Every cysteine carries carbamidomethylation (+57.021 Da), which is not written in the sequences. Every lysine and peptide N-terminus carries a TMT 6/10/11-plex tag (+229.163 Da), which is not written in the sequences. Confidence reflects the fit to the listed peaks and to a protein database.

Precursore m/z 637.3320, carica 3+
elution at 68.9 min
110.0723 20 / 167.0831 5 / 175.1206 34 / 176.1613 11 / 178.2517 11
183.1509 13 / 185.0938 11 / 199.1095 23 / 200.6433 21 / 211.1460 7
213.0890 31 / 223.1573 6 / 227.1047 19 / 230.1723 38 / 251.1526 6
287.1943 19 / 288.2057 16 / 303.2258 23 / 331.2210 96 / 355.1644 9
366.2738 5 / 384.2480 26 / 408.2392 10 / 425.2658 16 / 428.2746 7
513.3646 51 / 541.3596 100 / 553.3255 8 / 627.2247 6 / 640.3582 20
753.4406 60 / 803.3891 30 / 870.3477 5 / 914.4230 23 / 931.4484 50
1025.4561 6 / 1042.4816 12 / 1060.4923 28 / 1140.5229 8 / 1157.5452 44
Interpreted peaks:
175.1206 y(1)
288.2057 y(2)
425.2658 y(3)
553.3255 y(4)
640.3582 y(5)
803.3891 y(6)
931.4484 y(7)
1060.4923 y(8)
1157.5452 y(9)
331.2210 b(1)
428.2746 b(2)
541.3596 b(3)
753.4406 b(5)
408.2392 y(3)-NH3
914.4230 y(7)-NH3
1042.4816 y(8)-H2O
1140.5229 y(9)-NH3
303.2258 a(1)
513.3646 a(3)
183.1509 int. PI-CO
185.0938 int. PD-CO
199.1095 int. PE-CO
211.1460 int. PI
213.0890 int. PD
223.1573 int. HI-CO
227.1047 int. PE
251.1526 int. HI
355.1644 int. PEQ
110.0723 Imm-H
230.1723 cleaved tag
Possible identities:
* TPIPDPEQM[Dioxidation]SQHIR, probability 0.90
Precursor error: +9.2 ppm
Matched intensity: 88%
Backbone bonds with an ion: 12 of 13
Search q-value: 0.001
From protein: 3-chloro-4-hydroxyphenylacetate reductive dehalogenase (cprA, P81594)
Protein positions: 150-163
Neutral mass: 1908.974 Da
Order not shown by the fragments: P4-D5

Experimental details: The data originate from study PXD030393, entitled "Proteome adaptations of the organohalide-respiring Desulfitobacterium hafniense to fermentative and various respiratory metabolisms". Organism of origin: Desulfitobacterium hafniense DCB-2. Sample details: strain: DCB-2; material: cells; extract: OFF-Gel peptide fraction; fraction: 05. Digested with trypsin. Measured on Orbitrap Fusion Lumos (HCD).